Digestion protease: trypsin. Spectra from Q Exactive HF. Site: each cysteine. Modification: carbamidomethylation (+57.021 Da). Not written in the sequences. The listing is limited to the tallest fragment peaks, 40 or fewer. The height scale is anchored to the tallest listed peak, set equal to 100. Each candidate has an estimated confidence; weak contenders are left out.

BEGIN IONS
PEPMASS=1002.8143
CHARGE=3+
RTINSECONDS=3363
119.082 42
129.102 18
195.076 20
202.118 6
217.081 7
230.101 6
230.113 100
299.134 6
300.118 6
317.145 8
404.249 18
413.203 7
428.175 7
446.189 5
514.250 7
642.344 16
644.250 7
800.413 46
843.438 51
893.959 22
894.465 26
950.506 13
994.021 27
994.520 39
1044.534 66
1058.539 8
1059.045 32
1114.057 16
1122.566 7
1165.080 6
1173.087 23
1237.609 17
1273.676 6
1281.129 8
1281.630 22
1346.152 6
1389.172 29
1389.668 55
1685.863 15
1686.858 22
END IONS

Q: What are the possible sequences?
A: TQSESETQESLTPSEVTKPFPPSDASVK (near certain, 99%)

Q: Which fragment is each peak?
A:
- 129.102: y1-H2O+
- 202.118: a2+
- 217.081: int(SE)
- 230.113: b2+
- 299.134: b3-H2O+
- 300.118: b3-NH3+
- 317.145: b3+
- 404.249: y4+
- 413.203: int(PSEV)
- 428.175: b4-H2O+
- 446.189: b4+
- 514.250: int(PSEVT)
- 642.344: int(PSEVTK)
- 644.250: b6-H2O+
- 800.413: y8+
- 843.438: y16++
- 893.959: y17++
- 894.465: y17++ iso1
- 950.506: y18++
- 994.021: y19++
- 994.520: y19++ iso1
- 1044.534: y10+
- 1058.539: y20++
- 1114.057: y21-NH3++
- 1122.566: y21++
- 1173.087: y22++
- 1237.609: y23++
- 1273.676: y12+
- 1281.129: y24++
- 1281.630: y24++ iso1
- 1389.172: y26++
- 1389.668: y26++ iso1
- 1685.863: y16+
- 1686.858: y16+ iso1

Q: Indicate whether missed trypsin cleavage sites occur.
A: The peptide contains none.

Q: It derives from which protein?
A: Ankyrin-2 (Ank2, Q8C8R3), residues 2322 to 2349.

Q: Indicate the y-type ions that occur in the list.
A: y4, y8, y10, y12, y16, y17, y18, y19, y20, y21, y22, y23, y24 and y26.

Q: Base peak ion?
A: m/z 230.113, ion b2+, the first 2 residues (TQ), charge 1+.